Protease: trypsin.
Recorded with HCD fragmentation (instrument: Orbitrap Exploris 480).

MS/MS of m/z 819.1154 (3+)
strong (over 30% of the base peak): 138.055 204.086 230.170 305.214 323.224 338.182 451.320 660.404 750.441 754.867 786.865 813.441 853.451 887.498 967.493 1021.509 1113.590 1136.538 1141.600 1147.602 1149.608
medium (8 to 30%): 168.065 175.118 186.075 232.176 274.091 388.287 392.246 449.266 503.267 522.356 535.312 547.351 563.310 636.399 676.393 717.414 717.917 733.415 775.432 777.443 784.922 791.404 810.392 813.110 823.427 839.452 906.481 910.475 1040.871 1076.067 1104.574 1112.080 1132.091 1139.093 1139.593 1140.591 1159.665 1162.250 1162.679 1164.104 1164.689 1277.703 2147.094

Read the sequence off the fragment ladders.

The 3+ precursor at m/z 819.1154 corresponds to a neutral mass of 2454.324 Da.

The y-ion series, read from the C-terminus, with a start of 19.018 (water plus a proton):
y1 451.320: +432.302 = K(+304.21)
y2 522.356: +71.036 = A
y3 636.399: +114.043 = N
y4 750.441: +114.042 = N
y5 887.498: +137.057 = H
Delta (MH+ - last y): 1567.83 = an open gap

b series from the N-terminal end, starting value H+ (1.007):
b1 392.246: +391.239 = S with the terminal +304.21
b2 449.266: +57.020 = G
b3 563.310: +114.044 = N
b4 676.393: +113.083 = L/I
b5 777.443: +101.050 = T
b6 906.481: +129.038 = E
b7 1021.509: +115.028 = D
b8 1136.538: +115.029 = D

Given the precursor mass, the b ion at 1136.538 and the y ion at 887.498 break bonds that are 432.30 apart: K(+304.21)

The matched peptide reads [TMTpro]-SGNLTEDDK[TMTpro]HNNAK[TMTpro] and has a calculated mass of 2454.328 Da. The mass differences alone cannot distinguish L from I.

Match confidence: firm, 99%
What each peak is:
- y1, 451.320
- y2, 522.356
- y3, 636.399
- y4, 750.441
- y5, 887.498
- y6^2, 660.404
- y7^2, 717.917
- y8^2, 775.432
- b1, 392.246
- b2, 449.266
- b3, 563.310
- b4, 676.393
- b5, 777.443
- b6, 906.481
- b7, 1021.509
- b8, 1136.538
- b9^2, 784.922
- b10^2, 853.451
- b11^2, 910.475
- b12^2, 967.493
- y4-17, 733.415
- a3, 535.312
- p-18^3, 813.110
- p-17^3, 813.441
- whole tag, 305.214